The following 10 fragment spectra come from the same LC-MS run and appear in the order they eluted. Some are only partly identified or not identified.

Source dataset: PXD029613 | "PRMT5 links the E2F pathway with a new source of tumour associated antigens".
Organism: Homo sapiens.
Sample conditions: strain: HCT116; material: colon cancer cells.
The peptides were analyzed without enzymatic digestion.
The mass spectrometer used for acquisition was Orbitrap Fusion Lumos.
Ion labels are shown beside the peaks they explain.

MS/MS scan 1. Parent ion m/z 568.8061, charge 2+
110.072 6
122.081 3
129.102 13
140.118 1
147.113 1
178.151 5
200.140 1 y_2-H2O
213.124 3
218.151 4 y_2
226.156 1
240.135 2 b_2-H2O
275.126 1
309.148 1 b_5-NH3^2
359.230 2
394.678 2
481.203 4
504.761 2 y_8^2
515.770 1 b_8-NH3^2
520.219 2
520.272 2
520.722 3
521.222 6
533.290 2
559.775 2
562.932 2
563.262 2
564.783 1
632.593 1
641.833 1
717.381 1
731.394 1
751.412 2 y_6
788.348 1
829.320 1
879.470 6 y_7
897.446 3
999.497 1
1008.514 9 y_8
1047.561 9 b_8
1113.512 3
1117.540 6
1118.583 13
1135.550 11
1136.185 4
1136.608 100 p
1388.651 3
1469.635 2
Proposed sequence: KEQTFREKA (strong)
PTMs: none
Bonds covered: 5 of 8
Neutral mass: 1135.598 Da

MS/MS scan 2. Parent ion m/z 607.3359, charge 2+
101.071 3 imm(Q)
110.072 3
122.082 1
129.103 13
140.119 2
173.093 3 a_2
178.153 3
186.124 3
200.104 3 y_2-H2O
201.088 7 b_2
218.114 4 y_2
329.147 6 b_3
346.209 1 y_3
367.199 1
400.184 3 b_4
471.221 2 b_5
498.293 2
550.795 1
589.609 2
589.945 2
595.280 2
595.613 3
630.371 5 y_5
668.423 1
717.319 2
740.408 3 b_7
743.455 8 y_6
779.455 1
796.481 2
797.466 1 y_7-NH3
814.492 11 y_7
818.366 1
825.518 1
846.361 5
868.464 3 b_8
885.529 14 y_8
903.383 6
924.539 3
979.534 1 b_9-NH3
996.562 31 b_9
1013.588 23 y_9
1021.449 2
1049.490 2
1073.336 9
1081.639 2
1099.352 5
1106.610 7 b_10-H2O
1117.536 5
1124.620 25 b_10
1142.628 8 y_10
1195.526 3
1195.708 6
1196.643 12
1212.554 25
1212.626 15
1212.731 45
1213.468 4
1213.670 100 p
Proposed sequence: AEQAALRQKQA (very strong)
PTMs: none
Bonds covered: 10 of 10
Neutral mass: 1212.657 Da

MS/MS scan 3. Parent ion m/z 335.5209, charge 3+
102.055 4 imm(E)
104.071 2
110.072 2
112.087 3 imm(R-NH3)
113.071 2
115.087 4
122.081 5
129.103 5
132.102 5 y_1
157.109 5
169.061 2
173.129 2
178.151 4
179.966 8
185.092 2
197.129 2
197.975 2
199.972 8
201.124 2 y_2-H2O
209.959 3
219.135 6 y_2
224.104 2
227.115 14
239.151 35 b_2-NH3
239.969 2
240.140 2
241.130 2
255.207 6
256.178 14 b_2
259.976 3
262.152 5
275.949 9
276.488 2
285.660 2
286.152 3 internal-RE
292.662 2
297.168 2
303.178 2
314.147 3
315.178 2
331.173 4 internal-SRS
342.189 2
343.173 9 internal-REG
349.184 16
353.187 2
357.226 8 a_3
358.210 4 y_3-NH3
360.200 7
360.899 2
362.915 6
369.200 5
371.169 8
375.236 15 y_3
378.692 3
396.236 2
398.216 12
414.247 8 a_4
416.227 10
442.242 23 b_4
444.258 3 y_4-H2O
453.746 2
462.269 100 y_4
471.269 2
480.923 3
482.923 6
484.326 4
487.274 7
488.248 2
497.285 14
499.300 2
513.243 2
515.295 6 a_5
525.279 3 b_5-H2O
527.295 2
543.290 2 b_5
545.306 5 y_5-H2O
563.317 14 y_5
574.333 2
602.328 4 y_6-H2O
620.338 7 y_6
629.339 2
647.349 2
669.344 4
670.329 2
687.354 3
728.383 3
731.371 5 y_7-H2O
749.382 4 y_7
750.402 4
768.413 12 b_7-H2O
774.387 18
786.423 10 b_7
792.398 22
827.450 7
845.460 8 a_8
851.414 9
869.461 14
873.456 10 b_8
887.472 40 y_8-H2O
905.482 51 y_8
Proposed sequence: VREGTSRSL (very strong)
PTMs: none
Bonds covered: 8 of 8
Neutral mass: 1003.541 Da

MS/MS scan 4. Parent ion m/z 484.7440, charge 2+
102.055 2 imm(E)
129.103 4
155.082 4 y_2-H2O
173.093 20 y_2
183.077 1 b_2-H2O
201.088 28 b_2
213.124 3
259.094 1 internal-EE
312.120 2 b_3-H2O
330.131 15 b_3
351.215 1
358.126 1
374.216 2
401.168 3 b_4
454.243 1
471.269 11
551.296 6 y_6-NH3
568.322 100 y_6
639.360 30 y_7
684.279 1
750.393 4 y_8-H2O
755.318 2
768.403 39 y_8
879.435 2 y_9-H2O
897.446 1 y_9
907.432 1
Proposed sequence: AEEAAPRAPG (moderate); alternatively AEAEAPRAPG (very weak)
Neutral mass: 967.473 Da

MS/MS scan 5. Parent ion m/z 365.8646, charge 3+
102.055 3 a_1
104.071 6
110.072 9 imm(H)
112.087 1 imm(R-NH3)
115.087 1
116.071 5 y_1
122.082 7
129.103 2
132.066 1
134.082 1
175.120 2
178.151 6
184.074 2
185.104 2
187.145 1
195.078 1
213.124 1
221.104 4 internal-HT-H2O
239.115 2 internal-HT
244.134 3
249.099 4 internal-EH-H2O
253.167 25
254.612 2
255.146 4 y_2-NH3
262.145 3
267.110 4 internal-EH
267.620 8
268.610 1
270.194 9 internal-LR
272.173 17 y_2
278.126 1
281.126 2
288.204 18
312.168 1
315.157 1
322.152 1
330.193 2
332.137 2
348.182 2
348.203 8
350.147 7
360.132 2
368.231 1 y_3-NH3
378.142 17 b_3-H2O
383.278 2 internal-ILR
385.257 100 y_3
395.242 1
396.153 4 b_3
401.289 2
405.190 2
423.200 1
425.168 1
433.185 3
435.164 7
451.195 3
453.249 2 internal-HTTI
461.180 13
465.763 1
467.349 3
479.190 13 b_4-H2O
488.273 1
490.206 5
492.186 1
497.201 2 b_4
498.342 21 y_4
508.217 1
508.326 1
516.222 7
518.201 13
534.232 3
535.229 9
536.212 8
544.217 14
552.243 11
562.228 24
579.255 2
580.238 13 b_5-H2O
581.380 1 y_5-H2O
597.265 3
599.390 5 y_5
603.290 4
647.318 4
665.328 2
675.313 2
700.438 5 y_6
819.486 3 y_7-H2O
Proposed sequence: EEHTTILRP (very strong)
PTMs: none
Bonds covered: 6 of 8
Neutral mass: 1094.572 Da

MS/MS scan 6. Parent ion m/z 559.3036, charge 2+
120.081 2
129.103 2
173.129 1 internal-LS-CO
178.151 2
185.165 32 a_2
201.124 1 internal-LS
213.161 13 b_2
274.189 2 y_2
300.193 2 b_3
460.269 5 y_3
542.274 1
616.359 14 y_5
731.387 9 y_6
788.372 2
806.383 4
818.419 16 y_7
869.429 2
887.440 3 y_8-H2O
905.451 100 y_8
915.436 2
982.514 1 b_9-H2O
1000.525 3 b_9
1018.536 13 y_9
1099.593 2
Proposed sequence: VLSSDGVWRV (very strong)
PTMs: none
Bonds covered: 8 of 9
Neutral mass: 1116.593 Da

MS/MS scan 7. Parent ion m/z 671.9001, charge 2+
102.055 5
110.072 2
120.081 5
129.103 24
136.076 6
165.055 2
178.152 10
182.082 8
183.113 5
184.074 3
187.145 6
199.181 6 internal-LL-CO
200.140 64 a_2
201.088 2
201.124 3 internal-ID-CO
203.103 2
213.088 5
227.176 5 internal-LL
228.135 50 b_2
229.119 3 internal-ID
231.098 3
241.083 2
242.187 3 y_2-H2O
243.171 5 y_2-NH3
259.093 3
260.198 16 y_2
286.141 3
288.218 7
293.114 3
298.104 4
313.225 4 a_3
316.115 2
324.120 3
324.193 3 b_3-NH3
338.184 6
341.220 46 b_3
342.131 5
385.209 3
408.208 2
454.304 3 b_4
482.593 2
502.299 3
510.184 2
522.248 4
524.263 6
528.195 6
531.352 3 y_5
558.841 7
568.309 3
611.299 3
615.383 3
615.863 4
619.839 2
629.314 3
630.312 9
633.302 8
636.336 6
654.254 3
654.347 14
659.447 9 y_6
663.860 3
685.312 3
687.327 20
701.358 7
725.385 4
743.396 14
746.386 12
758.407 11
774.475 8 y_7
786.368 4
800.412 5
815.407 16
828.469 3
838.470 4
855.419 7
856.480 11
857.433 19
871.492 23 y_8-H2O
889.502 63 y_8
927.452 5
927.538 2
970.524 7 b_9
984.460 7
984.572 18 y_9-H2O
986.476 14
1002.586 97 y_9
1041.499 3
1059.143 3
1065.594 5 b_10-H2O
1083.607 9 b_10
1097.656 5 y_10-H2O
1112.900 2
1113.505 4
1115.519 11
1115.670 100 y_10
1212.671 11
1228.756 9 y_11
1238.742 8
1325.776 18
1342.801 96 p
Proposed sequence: NLLIDDKGTIKL (very strong)
PTMs: none
Bonds covered: 9 of 11
Neutral mass: 1341.786 Da

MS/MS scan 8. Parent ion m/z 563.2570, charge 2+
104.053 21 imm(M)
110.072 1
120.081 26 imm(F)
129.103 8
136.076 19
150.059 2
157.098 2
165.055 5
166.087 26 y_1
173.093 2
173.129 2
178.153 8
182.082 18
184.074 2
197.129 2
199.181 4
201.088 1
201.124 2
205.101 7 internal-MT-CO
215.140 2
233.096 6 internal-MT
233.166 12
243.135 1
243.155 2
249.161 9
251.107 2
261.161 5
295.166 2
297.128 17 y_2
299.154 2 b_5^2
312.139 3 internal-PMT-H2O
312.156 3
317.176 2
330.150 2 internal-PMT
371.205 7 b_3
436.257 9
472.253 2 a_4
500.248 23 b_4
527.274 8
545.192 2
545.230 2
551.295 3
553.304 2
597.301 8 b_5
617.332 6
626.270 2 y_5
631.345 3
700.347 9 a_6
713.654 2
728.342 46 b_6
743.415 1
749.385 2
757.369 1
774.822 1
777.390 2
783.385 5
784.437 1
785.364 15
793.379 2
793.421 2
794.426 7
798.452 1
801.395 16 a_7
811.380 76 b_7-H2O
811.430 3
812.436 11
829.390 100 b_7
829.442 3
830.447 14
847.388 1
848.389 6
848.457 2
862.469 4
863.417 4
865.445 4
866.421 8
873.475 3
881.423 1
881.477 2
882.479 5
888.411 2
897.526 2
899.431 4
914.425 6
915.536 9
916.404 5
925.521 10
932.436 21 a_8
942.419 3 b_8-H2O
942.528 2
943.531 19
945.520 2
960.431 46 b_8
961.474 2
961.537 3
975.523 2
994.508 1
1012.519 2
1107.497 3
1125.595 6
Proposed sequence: RVDEPMTMF (very strong)
PTMs: none
Bonds covered: 6 of 8
Neutral mass: 1124.499 Da

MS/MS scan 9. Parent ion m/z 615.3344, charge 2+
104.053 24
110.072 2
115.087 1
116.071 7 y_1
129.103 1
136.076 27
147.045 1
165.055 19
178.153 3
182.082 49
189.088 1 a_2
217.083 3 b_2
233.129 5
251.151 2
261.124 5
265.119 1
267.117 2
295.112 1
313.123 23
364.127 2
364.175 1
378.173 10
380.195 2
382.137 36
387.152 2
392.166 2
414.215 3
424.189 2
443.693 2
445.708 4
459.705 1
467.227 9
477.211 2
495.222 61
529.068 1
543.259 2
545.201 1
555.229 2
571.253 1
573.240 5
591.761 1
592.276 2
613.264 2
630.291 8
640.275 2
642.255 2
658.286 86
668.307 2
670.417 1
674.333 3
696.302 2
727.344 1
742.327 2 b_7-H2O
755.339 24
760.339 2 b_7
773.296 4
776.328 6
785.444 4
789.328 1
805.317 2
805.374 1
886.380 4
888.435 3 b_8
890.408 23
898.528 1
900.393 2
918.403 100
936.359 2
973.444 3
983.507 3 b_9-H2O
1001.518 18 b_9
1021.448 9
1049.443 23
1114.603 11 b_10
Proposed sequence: SEIDESVKLIP (strong)
PTMs: none
Bonds covered: 5 of 10
Neutral mass: 1228.654 Da
Further peaks fit a co-eluting peptide: DEHIYPYMY [z=2] - y_1 182.082, y_2 313.123, b_3 382.137, b_4 495.222, y_4 573.240, b_5 658.286, b_6 755.339, b_7 918.403, b_8 1049.443

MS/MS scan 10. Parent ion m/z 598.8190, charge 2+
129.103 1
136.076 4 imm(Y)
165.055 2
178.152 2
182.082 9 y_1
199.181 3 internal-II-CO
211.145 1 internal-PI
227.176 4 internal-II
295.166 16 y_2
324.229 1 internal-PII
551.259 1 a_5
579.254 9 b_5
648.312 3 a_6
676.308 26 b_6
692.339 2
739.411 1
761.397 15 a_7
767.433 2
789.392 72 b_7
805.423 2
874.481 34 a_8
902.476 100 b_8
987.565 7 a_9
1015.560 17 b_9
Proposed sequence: SRDGYPIILY (very strong)
PTMs: none
Bonds covered: 5 of 9
Neutral mass: 1195.623 Da